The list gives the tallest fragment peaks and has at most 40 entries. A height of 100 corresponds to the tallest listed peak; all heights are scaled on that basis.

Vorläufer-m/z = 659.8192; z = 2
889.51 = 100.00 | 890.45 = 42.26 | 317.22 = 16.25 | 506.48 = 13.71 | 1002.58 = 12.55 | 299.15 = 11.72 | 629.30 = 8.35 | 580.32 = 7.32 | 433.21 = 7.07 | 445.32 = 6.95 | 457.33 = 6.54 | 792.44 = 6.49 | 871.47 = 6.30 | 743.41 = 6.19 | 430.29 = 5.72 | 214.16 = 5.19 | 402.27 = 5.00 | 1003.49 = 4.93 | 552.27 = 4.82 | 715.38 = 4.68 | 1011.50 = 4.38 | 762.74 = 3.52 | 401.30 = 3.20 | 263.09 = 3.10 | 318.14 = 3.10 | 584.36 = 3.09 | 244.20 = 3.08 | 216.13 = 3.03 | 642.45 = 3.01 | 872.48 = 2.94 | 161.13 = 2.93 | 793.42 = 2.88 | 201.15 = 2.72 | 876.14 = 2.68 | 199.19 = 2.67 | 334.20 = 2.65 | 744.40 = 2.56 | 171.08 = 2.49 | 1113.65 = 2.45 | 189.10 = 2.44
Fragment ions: y3 = 457.33, y5 = 629.30, y6 = 792.44, y7 = 889.51, y7²⁺ = 445.32, y8 = 1002.58, b2 = 189.10, b3 = 317.22, b4 = 430.29, y7-H2O = 871.47, y9-NH3 = 1113.65, b2-H2O = 171.08, b3-H2O = 299.15, a2 = 161.13, a4 = 402.27, y6+i = 793.42, y7+i = 890.45, y8+i = 1003.49
Best match: TSQIPYGDFYK
Confidence: 99%
Formula: C62H87N13O19
Theoretical neutral mass: 1317.6241 Da
Matched intensity: 72%
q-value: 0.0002
Precursor neutral mass: 1317.624 Da
Order taken from the database: T1-S2, G7-D8, F9-K11

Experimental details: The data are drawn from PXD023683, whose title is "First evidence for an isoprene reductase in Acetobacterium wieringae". Conditions of this sample: organism: enrichment culture (Acetobacterium wieringae and Comamonas sp.); material: cells; medium: H2/bicarbonate minimal medium; treatment: no isoprene; time: 10 days. Proteins were cut into peptides with trypsin. MS/MS on Orbitrap Fusion Lumos, fragmentation by HCD. Fragment tolerance: 0.5 m/z.